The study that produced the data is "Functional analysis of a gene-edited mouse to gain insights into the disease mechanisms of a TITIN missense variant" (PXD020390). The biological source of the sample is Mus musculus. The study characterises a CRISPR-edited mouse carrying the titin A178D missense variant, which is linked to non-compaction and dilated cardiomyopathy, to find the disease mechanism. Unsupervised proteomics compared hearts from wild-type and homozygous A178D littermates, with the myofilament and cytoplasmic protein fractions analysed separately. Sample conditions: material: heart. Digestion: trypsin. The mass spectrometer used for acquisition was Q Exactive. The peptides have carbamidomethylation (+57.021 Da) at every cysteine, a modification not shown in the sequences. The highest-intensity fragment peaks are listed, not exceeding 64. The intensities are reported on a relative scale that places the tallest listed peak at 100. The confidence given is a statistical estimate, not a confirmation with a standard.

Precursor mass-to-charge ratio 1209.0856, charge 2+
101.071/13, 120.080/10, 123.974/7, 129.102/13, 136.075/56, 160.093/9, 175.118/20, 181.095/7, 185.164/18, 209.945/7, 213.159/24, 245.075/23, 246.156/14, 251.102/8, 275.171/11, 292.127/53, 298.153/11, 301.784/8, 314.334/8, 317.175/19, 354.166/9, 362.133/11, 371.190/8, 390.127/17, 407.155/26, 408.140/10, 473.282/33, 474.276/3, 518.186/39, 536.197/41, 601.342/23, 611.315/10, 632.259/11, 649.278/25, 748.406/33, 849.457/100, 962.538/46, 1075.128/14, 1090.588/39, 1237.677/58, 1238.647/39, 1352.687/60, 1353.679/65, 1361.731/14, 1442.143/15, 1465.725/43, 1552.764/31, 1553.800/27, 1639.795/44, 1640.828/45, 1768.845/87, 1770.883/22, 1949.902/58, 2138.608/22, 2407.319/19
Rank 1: EDYQIESSIDFQITFQGGIAR
Est. probability: 99%
Could also be: none found
Theoretical neutral mass: 2416.1547 Da | Cleavages seen: 14 of 20 | From protein: Titin (Ttn, A2ASS6) | Residues: 982-1002 | Organism: Mus musculus | Neutral mass: 2416.157 Da
What each peak is:
175.118  y1
246.156  y2
473.282  y5
601.342  y6
748.406  y7
849.457  y8
962.538  y9
1090.588  y10
1237.677  y11
1352.687  y12
245.075  b2
408.140  b3
536.197  b4
649.278  b5
390.127  b3-18
518.186  b4-18
632.259  b5-17
292.127  YQ internal
371.190  QIE internal
407.155  DYQ internal
101.071  immonium Q
120.080  immonium F
136.075  immonium Y
1353.679  y12 iso1